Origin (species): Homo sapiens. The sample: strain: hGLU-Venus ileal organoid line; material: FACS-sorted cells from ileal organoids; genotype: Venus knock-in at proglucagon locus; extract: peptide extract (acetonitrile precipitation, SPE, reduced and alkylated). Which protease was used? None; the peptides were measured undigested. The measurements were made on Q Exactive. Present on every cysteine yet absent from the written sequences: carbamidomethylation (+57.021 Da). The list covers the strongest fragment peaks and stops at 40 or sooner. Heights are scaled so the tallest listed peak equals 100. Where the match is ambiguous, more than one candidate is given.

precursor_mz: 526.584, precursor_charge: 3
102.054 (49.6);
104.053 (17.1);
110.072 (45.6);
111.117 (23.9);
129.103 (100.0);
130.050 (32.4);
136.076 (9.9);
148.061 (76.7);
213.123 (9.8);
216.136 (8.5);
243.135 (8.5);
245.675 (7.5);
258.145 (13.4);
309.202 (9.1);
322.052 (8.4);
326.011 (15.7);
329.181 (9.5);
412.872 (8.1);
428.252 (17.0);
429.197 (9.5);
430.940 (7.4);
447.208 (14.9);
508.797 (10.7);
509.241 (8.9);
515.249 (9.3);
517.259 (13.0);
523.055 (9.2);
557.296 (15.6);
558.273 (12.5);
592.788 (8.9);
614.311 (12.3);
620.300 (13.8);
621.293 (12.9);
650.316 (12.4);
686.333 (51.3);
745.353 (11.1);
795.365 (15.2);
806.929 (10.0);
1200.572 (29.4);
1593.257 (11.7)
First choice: KEAVEEPSSKDVME, firm, 99%
PTMs: none
Elemental formula: C65H108N16O27S
Monoisotopic mass: 1576.7291 Da
Neutral mass: 1576.730 Da
Residues whose order the peaks leave open: K1-E2, K10-D11
Assignments:
immonium E 102.054
immonium M 104.053
y1-H2O 130.050
y1 148.061
b2 258.145
b3 329.181
b4 428.252
int EAVE 429.197
int PSSKD 515.249
b5 557.296
int PSSKDV 614.311
y5 621.293
b12^2 650.316
b6 686.333
y7 795.365
b11 1200.572